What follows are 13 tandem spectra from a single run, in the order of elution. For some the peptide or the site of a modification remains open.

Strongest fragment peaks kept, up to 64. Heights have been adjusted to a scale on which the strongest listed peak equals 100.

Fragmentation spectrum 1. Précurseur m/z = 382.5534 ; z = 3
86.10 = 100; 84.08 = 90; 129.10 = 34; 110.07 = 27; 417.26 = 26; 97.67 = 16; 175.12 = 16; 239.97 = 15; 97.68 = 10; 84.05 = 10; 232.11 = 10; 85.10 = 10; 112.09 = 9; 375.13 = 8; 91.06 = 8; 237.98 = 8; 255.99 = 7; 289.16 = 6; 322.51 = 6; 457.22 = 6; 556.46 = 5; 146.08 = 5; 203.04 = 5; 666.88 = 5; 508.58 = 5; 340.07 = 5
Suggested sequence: KC[+57.0215]VDLIKNR (65%)
Peak assignments: y1 (175.12), y2 (289.16), y3 (417.26), int C[+57.0215]VD (375.13), Imm-K-NH3 (84.08), Imm-L/I (86.10), Imm-R-NH3 (112.09)

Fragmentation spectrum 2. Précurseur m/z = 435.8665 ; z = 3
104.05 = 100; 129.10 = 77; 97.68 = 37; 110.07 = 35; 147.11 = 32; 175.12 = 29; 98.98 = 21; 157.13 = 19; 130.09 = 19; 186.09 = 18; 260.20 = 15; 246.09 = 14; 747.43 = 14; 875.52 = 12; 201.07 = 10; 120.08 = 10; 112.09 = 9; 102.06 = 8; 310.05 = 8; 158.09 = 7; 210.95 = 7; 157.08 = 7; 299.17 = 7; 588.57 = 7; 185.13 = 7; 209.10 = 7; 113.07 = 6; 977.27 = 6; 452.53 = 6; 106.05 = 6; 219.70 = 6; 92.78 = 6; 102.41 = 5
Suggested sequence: none found

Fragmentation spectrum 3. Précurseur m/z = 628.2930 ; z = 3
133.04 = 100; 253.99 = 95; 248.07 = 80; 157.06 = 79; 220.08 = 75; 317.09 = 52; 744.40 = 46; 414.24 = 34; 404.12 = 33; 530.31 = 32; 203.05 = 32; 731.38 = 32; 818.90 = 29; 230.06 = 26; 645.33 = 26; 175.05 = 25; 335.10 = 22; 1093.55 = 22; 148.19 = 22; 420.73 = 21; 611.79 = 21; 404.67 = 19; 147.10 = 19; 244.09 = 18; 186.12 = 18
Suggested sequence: C[+57.0215]SSSPSAQTGSSTLSNRR (60%)
Peak assignments: y14++ (731.38), b2 (248.07), b3 (335.10), b2-H2O (230.06), b3-H2O (317.09), b4-H2O (404.12), a1 (133.04), a2 (220.08)
Another precursor seems to contribute: VGKEVVDGVAQR, 2+, precursor 628.85. Ions: b4 (414.24), y5 (530.31), y6 (645.33), y7 (744.40)

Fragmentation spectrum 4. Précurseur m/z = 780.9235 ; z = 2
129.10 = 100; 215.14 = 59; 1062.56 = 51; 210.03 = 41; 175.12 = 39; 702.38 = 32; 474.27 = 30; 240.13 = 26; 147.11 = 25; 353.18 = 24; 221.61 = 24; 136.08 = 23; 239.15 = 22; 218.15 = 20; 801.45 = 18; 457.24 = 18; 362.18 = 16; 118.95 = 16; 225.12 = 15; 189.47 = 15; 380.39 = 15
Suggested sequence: EIQKNFVLDQQAK (99%)
Peak assignments: y1 (147.11), y2 (218.15), y4 (474.27), y6 (702.38), y7 (801.45), y9 (1062.56), y1-H2O (129.10), y4-NH3 (457.24), b2-H2O (225.12), b3-H2O (353.18), a2 (215.14)

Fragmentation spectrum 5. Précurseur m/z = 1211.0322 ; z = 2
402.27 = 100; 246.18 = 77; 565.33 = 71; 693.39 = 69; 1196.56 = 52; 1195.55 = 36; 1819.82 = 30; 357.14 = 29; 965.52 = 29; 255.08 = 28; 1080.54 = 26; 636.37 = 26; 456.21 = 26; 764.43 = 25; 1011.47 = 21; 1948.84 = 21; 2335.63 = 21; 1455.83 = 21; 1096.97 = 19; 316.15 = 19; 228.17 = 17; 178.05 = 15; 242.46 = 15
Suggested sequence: unassigned

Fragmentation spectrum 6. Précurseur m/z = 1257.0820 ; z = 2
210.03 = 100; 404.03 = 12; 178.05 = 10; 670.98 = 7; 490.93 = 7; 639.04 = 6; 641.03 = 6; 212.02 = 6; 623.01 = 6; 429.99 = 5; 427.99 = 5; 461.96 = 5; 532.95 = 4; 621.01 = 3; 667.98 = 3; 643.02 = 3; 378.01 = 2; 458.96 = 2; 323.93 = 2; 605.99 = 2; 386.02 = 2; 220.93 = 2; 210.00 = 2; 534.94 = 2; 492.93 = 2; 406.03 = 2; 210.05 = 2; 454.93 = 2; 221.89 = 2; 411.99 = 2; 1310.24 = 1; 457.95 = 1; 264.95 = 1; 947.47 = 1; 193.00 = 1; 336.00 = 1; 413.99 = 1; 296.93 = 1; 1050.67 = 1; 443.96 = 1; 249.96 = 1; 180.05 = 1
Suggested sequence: no peptide assigned

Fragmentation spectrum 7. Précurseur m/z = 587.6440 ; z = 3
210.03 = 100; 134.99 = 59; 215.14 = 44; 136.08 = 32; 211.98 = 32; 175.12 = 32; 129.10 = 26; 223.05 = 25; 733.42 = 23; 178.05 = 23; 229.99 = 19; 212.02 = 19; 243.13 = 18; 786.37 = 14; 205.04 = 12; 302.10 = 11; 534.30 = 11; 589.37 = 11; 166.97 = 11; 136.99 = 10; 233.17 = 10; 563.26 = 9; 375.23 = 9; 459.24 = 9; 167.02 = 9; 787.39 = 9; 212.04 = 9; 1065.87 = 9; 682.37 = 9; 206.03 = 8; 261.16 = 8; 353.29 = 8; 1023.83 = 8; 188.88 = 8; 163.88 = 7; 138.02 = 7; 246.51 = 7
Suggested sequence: LESNREGIESGTLSLR (90%)
Peak assignments: y1 (175.12), y3 (375.23), y5 (589.37), y7 (733.42), b2 (243.13), b7 (786.37), a2 (215.14)

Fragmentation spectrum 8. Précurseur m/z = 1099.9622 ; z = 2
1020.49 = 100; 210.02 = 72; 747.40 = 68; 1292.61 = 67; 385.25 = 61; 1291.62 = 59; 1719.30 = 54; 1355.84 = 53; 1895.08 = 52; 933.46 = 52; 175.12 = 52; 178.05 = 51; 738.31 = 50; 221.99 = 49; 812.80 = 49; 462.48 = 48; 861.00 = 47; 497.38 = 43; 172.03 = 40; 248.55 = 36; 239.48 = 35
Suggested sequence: no peptide assigned

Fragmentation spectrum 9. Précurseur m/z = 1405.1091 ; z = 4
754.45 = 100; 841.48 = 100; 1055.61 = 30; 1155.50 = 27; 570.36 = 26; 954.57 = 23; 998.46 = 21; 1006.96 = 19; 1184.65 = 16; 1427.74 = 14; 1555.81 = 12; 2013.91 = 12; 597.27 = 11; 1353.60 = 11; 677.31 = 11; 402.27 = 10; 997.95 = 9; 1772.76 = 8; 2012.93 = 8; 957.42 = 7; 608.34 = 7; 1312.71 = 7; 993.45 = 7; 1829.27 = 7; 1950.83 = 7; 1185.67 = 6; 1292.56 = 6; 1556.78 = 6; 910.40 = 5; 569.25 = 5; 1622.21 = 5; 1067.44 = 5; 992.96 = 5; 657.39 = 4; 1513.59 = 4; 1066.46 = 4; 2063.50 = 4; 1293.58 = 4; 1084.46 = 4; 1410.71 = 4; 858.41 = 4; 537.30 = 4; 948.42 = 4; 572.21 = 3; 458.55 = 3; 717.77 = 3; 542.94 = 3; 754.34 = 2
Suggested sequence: no confident match

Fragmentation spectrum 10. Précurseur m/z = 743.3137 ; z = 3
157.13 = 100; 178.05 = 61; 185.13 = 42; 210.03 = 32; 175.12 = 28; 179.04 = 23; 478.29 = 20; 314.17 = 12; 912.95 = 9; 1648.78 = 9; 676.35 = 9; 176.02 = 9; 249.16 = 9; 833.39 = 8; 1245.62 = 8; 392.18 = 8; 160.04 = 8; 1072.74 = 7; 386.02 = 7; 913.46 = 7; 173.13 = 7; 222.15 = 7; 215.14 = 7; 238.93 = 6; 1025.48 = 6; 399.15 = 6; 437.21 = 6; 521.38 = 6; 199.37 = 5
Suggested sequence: unknown

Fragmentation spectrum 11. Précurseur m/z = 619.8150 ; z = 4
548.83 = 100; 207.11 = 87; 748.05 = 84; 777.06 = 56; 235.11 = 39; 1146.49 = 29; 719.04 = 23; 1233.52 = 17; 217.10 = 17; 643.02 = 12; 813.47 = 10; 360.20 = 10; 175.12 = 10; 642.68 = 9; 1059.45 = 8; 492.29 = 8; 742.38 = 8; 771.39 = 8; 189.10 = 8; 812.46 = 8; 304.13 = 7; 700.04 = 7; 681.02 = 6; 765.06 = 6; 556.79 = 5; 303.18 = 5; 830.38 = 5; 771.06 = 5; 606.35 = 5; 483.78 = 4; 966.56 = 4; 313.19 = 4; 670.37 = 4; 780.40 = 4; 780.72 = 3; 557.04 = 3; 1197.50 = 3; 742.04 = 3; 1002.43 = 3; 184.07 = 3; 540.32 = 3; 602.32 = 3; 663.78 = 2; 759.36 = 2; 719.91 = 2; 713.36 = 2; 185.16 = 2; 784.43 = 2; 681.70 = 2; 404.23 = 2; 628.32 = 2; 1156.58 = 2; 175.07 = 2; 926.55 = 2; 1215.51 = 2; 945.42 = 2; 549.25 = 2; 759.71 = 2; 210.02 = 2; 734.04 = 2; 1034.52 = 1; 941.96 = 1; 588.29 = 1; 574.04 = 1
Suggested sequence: no reliable match

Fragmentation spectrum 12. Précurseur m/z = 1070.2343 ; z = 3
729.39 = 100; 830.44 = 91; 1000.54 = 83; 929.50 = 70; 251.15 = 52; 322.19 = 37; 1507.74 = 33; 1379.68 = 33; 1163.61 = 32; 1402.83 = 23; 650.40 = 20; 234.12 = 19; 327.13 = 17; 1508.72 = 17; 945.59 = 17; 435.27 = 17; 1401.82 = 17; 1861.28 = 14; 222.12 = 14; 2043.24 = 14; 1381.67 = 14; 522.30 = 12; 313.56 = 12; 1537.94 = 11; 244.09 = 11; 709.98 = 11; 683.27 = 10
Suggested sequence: no reliable match

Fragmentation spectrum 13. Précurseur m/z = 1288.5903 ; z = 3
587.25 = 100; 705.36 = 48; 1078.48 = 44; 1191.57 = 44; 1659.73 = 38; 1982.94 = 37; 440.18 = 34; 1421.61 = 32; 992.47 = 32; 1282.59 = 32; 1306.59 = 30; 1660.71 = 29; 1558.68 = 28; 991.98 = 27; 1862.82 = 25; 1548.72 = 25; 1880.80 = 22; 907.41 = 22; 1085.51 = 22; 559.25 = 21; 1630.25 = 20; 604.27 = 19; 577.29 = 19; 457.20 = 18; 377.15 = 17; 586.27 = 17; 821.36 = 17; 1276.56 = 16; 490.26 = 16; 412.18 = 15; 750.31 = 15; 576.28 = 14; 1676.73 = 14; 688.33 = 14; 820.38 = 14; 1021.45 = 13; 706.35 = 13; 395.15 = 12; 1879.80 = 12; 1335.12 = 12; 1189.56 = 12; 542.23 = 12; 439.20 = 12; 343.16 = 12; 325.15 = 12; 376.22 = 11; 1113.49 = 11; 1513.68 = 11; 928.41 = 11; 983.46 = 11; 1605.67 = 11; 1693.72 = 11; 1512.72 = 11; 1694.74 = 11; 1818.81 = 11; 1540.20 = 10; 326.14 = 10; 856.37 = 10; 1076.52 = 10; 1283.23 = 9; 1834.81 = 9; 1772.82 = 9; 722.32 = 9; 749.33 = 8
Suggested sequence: unassigned

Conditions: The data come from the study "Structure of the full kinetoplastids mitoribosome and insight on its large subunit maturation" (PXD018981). The study's record names Leishmania tarentolae and Trypanosoma cruzi cruzi. Peptides were produced with trypsin as the protease. Instrument used: Q Exactive. Fragmentation used: HCD.